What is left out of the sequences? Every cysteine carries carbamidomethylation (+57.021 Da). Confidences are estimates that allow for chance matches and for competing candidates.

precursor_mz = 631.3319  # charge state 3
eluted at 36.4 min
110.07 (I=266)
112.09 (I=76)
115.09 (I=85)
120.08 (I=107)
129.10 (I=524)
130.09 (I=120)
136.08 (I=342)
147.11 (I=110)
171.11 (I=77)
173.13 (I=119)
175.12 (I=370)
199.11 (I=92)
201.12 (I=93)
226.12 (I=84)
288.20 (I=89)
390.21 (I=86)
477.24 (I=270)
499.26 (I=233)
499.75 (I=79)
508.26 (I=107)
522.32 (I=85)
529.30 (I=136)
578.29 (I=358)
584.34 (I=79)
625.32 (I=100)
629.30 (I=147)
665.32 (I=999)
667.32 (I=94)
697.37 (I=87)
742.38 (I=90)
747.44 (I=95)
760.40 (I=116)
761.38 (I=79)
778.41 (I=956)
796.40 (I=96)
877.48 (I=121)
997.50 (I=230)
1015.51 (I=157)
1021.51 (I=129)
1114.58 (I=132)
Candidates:
- KTTPTPSTNSVLSTSTNR (prob. 90%)
Mass error: +4.9 ppm; Intensity explained: 64%; Cleavages seen: 8 of 17; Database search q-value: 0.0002; Organism: Homo sapiens
Ions assigned: Imm-R-NH3 112.09 | int(TP-CO) 171.11 | int(LS-CO) 173.13 | y1 175.12 | int(TP) 199.11 | int(LS) 201.12 | y3 390.21 | y4 477.24 | b10-H2O++ 499.26 | b10++ 508.26 | b5 529.30 | y5 578.29 | p-H2O+++ 625.32 | y6 665.32 | y7-H2O 760.40 | y7-NH3 761.38 | y7 778.41 | y8 877.48 | b10-H2O 997.50 | b10 1015.51 | b11 1114.58

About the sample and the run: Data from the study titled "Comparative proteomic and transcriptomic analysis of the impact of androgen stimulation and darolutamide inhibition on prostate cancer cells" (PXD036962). Sample: Homo sapiens. Recorded for this sample: strain: VCaP; material: prostate cancer cell line. The enzyme used for digestion was trypsin. Instrument: Q Exactive Plus, HCD.